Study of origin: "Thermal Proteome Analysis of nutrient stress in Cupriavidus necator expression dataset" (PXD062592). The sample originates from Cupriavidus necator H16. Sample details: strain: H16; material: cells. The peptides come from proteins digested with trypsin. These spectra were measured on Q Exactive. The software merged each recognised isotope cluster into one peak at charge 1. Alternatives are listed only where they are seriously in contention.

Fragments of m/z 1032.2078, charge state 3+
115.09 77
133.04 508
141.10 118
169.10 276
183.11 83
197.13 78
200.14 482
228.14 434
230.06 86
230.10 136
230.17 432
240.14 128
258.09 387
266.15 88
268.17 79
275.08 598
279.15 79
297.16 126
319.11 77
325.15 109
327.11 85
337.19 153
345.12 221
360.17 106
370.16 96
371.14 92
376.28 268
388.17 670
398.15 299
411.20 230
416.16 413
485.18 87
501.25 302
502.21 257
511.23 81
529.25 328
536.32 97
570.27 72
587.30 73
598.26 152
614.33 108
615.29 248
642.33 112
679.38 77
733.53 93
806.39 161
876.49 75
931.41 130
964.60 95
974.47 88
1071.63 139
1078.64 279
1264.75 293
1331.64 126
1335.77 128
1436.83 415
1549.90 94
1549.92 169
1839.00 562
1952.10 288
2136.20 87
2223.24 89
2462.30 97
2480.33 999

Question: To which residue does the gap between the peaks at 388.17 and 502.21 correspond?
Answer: With a residue mass of 114.04, asparagine (N) matches the gap of 114.04.

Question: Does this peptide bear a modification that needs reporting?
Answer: Yes. What should be reported: carbamidomethylation on C3, carbamidomethylation on C7, carbamidomethylation on C21, a TMT 6/10/11-plex tag on K23 and a TMT 6/10/11-plex tag on K24.

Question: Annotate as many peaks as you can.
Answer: 376.28: y1+; 733.53: y2+; 964.60: y4+; 1078.64: y5+; 1264.75: y7+; 1335.77: y8+; 1436.83: y9+; 1549.92: y10+; 876.49: y12++; 1839.00: y13+; 1952.10: y14+; 2136.20: y16+; 2223.24: y17+; 2480.33: y19+; 228.14: b2+; 388.17: b3+; 502.21: b4+; 615.29: b5+; 2462.30: y19-H2O+; 370.16: b3-H2O+; 371.14: b3-NH3+; 485.18: b4-NH3+; 598.26: b5-NH3+; 200.14: a2+; 360.17: a3+; 587.30: a5+; 230.10: int(PC(+57.02)-CO); 258.09: int(PC(+57.02)); 275.08: int(C(+57.02)N); 319.11: int(C(+57.02)SA); 327.11: int(PC(+57.02)S-H2O); 345.12: int(PC(+57.02)S); 416.16: int(PC(+57.02)SA); 501.25: int(LC(+57.02)NI); 529.25: int(PC(+57.02)SAL); 642.33: int(PC(+57.02)SALL); 133.04: C(cam) immonium; 230.17: tag ion

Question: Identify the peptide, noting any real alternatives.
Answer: {"NLC(+57.02)NIPC(+57.02)SALLSSDITASVNC(+57.02)AK(+229.16)K(+229.16)": "99%"}

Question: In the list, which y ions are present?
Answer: y1, y2, y4, y5, y7, y8, y9, y10, y12, y13, y14, y16, y17 and y19.

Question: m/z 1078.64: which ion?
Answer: Identity of m/z 1078.64: y5+ - the last 5 residues (NCAKK), charge 1+.